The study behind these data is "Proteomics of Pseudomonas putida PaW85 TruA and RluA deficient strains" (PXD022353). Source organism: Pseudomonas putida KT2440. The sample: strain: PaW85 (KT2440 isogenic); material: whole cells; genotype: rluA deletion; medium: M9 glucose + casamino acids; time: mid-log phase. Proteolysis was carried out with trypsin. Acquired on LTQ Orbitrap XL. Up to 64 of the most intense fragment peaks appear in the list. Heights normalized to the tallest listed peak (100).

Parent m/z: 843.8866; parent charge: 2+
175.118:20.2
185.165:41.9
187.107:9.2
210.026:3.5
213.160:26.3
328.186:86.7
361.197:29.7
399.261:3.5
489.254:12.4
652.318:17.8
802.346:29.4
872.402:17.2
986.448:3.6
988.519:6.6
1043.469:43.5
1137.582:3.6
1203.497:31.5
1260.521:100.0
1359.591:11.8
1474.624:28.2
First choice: VLDVGC(+57.02)GNGYYQWR (prob. 0.99)
PTMs: carbamidomethylation on C6 | Molecular formula: C75H107N21O22S | Calculated monoisotopic mass: 1685.7620 Da | Precursor error: -2.0 ppm | Intensity explained: 89% | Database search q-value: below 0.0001 | Protein: tRNA U34 carboxymethyltransferase (cmoB, Q88MX8) | Protein positions: 122-135 | Observed mass: 1685.759 Da
What each peak is:
175.118 → y1+
361.197 → y2+
489.254 → y3+
652.318 → y4+
986.448 → y7+
1043.469 → y8+
1203.497 → y9+
1260.521 → y10+
1359.591 → y11+
1474.624 → y12+
213.160 → b2+
328.186 → b3+
872.402 → b9+
185.165 → a2+